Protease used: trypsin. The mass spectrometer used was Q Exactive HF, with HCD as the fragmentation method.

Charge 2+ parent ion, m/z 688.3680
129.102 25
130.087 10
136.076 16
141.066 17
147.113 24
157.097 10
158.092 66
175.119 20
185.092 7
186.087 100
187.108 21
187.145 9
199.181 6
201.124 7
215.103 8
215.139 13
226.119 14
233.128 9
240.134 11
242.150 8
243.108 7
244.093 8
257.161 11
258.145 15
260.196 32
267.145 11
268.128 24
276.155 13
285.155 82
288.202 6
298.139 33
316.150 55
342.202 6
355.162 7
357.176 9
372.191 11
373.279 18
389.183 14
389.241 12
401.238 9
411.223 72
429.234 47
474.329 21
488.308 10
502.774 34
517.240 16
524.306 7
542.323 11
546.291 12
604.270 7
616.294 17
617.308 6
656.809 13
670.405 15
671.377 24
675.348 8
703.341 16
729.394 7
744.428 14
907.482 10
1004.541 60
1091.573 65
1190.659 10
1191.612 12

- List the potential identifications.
  NAVSPYQQVIEK
Conf.: 0.99

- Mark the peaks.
  129.102 is y(1)-H2O, 130.087 is y(1)-NH3, 136.076 is imm Y, 147.113 is y(1), 157.097 is int(SP-CO), 158.092 is a(2), 185.092 is int(SP), 186.087 is b(2), 187.108 is int(VS), 257.161 is a(3), 258.145 is y(2)-H2O, 267.145 is b(3)-H2O, 268.128 is b(3)-NH3, 276.155 is y(2), 285.155 is b(3), 342.202 is int(VIE), 355.162 is b(4)-NH3, 372.191 is b(4), 389.183 is int(PYQ), 389.241 is y(3), 488.308 is y(4), 502.774 is y(8)++, 517.240 is int(PYQQ), 546.291 is y(9)++, 729.394 is int(PYQQVI), 744.428 is y(6), 907.482 is y(7), 1004.541 is y(8), 1091.573 is y(9)